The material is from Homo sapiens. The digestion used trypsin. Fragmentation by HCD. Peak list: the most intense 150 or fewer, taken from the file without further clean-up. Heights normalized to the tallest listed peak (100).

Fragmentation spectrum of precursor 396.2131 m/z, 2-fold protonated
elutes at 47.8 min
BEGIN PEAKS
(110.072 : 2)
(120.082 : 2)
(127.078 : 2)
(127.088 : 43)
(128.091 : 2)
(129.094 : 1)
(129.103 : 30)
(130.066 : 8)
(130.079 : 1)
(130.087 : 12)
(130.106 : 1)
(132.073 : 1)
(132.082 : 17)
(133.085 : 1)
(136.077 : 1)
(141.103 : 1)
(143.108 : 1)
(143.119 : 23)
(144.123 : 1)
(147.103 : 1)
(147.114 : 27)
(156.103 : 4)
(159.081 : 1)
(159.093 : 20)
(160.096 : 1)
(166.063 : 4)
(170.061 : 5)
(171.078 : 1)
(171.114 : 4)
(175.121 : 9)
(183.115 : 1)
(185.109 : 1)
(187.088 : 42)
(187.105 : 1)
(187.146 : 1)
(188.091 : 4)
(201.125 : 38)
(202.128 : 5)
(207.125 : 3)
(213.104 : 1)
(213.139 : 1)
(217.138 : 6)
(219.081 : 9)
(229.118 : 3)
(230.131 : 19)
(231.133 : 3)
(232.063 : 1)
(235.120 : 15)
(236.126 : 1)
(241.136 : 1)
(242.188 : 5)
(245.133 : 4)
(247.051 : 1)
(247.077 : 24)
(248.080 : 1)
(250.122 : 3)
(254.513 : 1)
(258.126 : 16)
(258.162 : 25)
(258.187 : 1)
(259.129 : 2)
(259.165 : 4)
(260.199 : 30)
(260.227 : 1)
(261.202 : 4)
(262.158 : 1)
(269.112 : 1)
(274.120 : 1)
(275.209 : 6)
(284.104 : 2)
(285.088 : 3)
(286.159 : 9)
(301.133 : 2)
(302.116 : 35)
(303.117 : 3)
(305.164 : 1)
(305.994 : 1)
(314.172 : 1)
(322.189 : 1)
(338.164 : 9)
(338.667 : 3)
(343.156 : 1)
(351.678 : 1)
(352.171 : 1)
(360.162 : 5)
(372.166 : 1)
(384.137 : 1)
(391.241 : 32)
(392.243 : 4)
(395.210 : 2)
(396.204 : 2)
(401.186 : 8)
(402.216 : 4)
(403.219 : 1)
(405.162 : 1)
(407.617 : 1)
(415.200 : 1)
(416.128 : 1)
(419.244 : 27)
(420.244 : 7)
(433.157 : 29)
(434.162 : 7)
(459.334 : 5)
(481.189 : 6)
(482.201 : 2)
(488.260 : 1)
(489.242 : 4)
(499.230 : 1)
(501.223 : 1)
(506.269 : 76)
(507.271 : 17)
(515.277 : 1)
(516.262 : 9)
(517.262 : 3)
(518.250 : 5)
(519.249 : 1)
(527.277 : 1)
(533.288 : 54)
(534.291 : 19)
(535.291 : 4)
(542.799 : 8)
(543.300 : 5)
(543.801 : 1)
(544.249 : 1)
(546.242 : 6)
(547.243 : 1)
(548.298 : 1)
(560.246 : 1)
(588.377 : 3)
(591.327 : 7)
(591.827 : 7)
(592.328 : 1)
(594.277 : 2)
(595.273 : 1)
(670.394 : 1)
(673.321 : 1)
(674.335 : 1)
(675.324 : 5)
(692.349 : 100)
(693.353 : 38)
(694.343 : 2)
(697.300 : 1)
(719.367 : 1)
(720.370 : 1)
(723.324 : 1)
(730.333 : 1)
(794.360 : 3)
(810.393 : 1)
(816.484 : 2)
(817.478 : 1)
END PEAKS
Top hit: VWDMLK [0.99]
PTMs: none | Formula: C37H58N8O9S | Precursor error: +8.7 ppm | Matched intensity: 45% | Source protein: U3 small nucleolar RNA-associated protein 15 homolog (UTP15, Q8TED0) | Protein positions: 231-236 | Organism: Homo sapiens | Precursor neutral mass: 790.412 Da
Peak labels: y1-H2O = 129.103; y1-NH3 = 130.087; y1 = 147.114; imm(W) = 159.093; imm(W) 13C = 160.096; y2-H2O = 242.188; a2 = 258.162; a2 13C = 259.165; y2 = 260.199; y2 13C = 261.202; b2 = 286.159; y5-NH3++ = 338.164; y5-NH3++ 13C = 338.667; int DML = 360.162; y3 = 391.241; y3 13C = 392.243; b3 = 401.186; int WDM = 433.157; int WDM 13C = 434.162; y4-H2O = 488.260; y4-NH3 = 489.242; y4 = 506.269; y4 13C = 507.271; int WDML = 546.242; int WDML 13C = 547.243; y5-H2O = 674.335; y5-NH3 = 675.324; y5 = 692.349; y5 13C = 693.353